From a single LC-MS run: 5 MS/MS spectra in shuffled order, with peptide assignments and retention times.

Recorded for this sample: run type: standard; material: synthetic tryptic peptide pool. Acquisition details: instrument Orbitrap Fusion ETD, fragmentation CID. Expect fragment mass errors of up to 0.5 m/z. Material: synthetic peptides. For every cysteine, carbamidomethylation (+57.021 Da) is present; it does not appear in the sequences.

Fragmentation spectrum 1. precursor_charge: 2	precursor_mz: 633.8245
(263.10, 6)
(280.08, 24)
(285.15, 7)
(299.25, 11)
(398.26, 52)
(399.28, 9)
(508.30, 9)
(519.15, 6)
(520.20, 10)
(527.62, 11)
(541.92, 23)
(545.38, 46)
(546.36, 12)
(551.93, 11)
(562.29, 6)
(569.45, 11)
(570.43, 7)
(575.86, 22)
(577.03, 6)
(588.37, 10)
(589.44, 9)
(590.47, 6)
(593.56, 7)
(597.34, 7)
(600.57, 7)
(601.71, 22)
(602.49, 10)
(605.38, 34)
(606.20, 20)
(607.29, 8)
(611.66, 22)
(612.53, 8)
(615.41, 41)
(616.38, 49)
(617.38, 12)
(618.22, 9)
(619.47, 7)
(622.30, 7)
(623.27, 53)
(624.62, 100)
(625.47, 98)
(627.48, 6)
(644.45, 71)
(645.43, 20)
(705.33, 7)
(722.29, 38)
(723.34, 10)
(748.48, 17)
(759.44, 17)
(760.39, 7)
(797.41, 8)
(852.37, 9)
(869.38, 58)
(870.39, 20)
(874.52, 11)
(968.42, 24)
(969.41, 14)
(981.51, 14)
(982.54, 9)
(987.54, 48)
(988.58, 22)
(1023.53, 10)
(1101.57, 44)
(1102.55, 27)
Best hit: KAVVFVDDLNM[+15.9949]
Certainty: 0.99
Assigned peaks: precursor-H2O²⁺ at 624.62 | b6 at 644.45 | y7 at 869.38 | y5 at 623.27 | b4 at 398.26 | b9 at 987.54 | b5 at 545.38 | b10 at 1101.57 | y6 at 722.29 | b10 M+1 at 1102.55 | y2 at 280.08 | y8 at 968.42 | b9 M+1 at 988.58 | b6 M+1 at 645.43 | y7 M+1 at 870.39 | b7 at 759.44 | y8 M+1 at 969.41 | b5 M+1 at 546.36 | b8 at 874.52 | b3 at 299.25 | y6 M+1 at 723.34 | y4 at 508.30 | y7-NH3 at 852.37 | b4 M+1 at 399.28 | b7 M+1 at 760.39 | y6-NH3 at 705.33 | b6-NH3 at 627.48 | y2-NH3 at 263.10
RT (min): 36.2

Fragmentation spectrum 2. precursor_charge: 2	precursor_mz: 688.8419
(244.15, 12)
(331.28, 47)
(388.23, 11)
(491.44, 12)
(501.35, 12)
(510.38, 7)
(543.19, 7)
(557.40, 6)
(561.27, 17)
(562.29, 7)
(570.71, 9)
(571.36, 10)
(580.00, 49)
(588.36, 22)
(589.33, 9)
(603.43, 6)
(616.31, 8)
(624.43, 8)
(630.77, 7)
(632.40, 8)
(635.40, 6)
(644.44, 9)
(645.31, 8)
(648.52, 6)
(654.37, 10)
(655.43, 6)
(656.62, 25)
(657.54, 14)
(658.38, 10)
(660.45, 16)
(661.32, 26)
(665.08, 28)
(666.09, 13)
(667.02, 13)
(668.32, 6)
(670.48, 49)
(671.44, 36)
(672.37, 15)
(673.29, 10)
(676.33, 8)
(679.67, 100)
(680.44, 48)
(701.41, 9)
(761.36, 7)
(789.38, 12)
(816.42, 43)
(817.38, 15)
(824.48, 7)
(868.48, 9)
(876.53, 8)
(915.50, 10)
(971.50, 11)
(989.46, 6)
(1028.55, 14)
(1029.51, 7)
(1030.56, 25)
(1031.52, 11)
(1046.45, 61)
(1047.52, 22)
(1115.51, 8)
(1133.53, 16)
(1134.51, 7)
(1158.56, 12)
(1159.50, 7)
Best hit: SMQDVDLSLGSPK
Certainty: 0.99
Assigned peaks: precursor-H2O²⁺ at 679.67 | b10 at 1046.45 | y11²⁺ at 580.00 | y3 at 331.28 | y8 at 816.42 | y10 at 1030.56 | y6 at 588.36 | b10 M+1 at 1047.52 | b5 at 561.27 | b11 at 1133.53 | y8 M+1 at 817.38 | b10-H2O at 1028.55 | y5 at 501.35 | y11 at 1158.56 | y2 at 244.15 | b7 at 789.38 | y10 M+1 at 1031.52 | y4 at 388.23 | b9-H2O at 971.50 | y9 at 915.50 | y6 M+1 at 589.33 | y7 at 701.41 | b6 at 676.33 | b11-H2O at 1115.51 | b8 at 876.53 | b11 M+1 at 1134.51 | b5-H2O at 543.19 | a7 at 761.36 | y11 M+1 at 1159.50 | b5 M+1 at 562.29 | b9 at 989.46
RT (min): 34.8

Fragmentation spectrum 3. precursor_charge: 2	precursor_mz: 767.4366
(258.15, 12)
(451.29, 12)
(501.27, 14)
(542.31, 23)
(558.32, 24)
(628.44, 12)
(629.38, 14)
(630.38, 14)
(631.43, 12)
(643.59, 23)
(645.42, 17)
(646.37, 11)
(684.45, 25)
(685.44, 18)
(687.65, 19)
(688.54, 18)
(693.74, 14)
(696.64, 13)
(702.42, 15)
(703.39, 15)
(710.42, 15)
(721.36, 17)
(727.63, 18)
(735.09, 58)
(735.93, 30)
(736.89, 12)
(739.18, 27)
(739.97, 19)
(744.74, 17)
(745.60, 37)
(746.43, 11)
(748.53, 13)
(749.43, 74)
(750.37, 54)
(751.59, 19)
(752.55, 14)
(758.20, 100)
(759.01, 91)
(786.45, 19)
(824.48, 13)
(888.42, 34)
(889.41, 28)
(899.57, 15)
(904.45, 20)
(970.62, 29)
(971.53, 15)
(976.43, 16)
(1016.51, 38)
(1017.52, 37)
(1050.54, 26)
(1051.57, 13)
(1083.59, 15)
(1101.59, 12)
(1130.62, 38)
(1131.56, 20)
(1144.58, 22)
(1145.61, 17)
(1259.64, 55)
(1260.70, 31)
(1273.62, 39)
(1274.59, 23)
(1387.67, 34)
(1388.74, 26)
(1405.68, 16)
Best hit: FTSDIALRLLEQK
Certainty: 0.99
Assigned peaks: precursor-H2O²⁺ at 758.20 | b11 at 1259.64 | b10 at 1130.62 | b12 at 1387.67 | b11 M+1 at 1260.70 | y8 at 970.62 | b12 M+1 at 1388.74 | y11²⁺ at 643.59 | y9²⁺ at 542.31 | b8 at 904.45 | b10 M+1 at 1131.56 | y6 at 786.45 | y9 at 1083.59 | y7 at 899.57 | y8 M+1 at 971.53 | y5 at 630.38 | b4 at 451.29 | y2-NH3 at 258.15
RT (min): 45.3

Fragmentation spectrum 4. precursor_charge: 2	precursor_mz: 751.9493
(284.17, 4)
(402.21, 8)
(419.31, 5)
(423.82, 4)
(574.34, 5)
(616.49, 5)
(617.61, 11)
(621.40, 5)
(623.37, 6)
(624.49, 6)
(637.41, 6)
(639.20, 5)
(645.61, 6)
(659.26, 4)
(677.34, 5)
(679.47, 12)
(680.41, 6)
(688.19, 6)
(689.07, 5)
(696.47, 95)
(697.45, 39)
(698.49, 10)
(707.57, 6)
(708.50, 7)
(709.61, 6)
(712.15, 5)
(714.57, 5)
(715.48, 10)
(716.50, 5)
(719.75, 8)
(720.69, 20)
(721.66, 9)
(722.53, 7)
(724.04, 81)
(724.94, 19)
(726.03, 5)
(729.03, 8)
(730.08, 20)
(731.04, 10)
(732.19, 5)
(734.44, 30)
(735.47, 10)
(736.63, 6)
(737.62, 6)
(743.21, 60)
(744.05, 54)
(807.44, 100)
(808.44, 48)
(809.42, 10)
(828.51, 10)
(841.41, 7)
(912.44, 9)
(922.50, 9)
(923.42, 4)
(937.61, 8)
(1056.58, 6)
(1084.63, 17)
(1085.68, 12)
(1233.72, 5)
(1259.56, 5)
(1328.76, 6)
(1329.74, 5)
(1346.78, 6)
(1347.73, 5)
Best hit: RLVIVDGIAFPFR
Certainty: 0.99
Assigned peaks: y7 at 807.44 | b6 at 696.47 | precursor-H2O²⁺ at 743.21 | y7 M+1 at 808.44 | b6 M+1 at 697.45 | b10 at 1084.63 | b6-NH3 at 679.47 | b10 M+1 at 1085.68 | y11²⁺ at 617.61 | y8 at 922.50 | b9 at 937.61 | y3-NH3 at 402.21 | b6-NH3 M+1 at 680.41 | y12 at 1346.78 | y5 at 637.41 | y3 at 419.31 | y11 at 1233.72 | y12 M+1 at 1347.73 | y8 M+1 at 923.42
RT (min): 50.4

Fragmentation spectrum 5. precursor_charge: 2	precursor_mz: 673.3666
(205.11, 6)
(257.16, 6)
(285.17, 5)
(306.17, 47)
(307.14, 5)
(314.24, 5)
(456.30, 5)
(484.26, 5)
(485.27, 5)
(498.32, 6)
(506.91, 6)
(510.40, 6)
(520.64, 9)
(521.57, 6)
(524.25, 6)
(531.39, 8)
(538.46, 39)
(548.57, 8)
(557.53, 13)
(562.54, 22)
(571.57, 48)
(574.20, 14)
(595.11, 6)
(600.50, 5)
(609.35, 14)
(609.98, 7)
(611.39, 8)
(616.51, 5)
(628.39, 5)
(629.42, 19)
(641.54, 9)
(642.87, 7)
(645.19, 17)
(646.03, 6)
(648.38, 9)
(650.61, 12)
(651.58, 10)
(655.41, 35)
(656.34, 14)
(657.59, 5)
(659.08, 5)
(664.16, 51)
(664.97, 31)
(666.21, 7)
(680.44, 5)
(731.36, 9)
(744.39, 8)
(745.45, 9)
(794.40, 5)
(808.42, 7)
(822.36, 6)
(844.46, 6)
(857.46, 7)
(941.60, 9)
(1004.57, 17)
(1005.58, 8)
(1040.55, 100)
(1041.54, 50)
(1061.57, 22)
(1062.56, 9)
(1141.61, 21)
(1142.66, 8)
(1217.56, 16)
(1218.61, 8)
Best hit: AGGVGPVQKFVTW
Certainty: 0.99
Assigned peaks: b11 at 1040.55 | precursor-H2O²⁺ at 664.16 | b11 M+1 at 1041.54 | b12²⁺ at 571.57 | y2 at 306.17 | b7 at 538.46 | y9 at 1061.57 | b12 at 1141.61 | y8 at 1004.57 | y11 at 1217.56 | y11²⁺ at 609.35 | b10 at 941.60 | b8-H2O at 648.38 | y9 M+1 at 1062.56 | y9²⁺ at 531.39 | y11 M+1 at 1218.61 | y8 M+1 at 1005.58 | y6 at 808.42 | a7 at 510.40 | y1 at 205.11 | a4 at 257.16 | y5 at 680.44 | a5 at 314.24 | b9 at 794.40 | b4 at 285.17
RT (min): 44.2